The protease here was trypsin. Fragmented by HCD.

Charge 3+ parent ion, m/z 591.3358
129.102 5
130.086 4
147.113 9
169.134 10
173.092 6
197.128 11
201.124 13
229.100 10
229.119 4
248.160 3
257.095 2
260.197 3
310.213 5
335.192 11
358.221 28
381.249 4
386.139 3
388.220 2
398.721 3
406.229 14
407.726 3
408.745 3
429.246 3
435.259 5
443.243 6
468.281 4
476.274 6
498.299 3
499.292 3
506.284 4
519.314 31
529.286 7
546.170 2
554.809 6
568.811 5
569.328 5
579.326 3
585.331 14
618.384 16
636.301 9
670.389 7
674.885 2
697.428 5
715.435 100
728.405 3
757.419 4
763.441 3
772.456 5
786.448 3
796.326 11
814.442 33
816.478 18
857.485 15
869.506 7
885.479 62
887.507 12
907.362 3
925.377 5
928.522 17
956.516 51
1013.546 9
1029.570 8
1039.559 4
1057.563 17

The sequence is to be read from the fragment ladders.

A precursor at m/z 591.3358 with charge 3+ means a neutral mass of 1770.986 Da.

y series | from C-terminus | start H2O + H+ (19.018):
y1 147.113: +128.095 = K
y2 248.160: +101.047 = T
y3 335.192: +87.032 = S
y4 406.229: +71.037 = A
y5 519.314: +113.085 = L/I
y6 618.384: +99.070 = V
y7 715.435: +97.051 = P
y8 816.478: +101.043 = T
From the final y ion to the whole peptide (MH+): 955.51 = a stretch that the mass alone does not identify

From a start of one proton (1.007), the b ions read from the N-terminal end:
b2 229.119: +228.112 = possibly D + L/I, or E + V, or M + P (order not shown)
b4 498.299: +269.180 = possibly L/I + R (order not shown)
b6 670.389: +172.090 = possibly A + T (order not shown)
b7 757.419: +87.030 = S
b8 814.442: +57.023 = G
b9 885.479: +71.037 = A
b10 956.516: +71.037 = A
b11 1057.563: +101.047 = T

From these steps alone: <228.112><269.180><172.090>SGAATPVLASTK. Mass does not tell L from I, so L stands for either.

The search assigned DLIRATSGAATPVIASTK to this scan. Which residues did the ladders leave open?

- DL: calculated 228.111, observed 228.112
- IR: calculated 269.185, observed 269.180
- AT: calculated 172.085, observed 172.090
Whole peptide: calculated 1770.984 Da, measured 1770.986.

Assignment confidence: almost certain
Fragment matches:
y7: 715.435
b9: 885.479
b10: 956.516
b8: 814.442
y5: 519.314
y7^2+: 358.221
y8: 816.478
a10: 928.522
b11: 1057.563
y6: 618.384
a9: 857.485
y4: 406.229
precursor-18^3+: 585.331
a2: 201.124
y3: 335.192
internal PV: 197.128
internal PV-28: 169.134
y1: 147.113
a11: 1029.570
b11^2+: 529.286
y9-18: 869.506
b6: 670.389
internal AT: 173.092
b9^2+: 443.243
y1-18: 129.102
y9-18^2+: 435.259
b12-18^2+: 568.811
internal PVI: 310.213
internal PVIAST: 569.328
y7-18: 697.428
b11-18: 1039.559
y1-17: 130.086
internal PVIA: 381.249
b7: 757.419
b2: 229.119
internal PVIAS: 468.281
y8^2+: 408.745
b4: 498.299
y2: 248.160
b8^2+: 407.726
b8-18^2+: 398.721
a8: 786.448
y16-18^2+: 763.441
y11-18^2+: 499.292
y4-18: 388.220
b14-18^2+: 674.885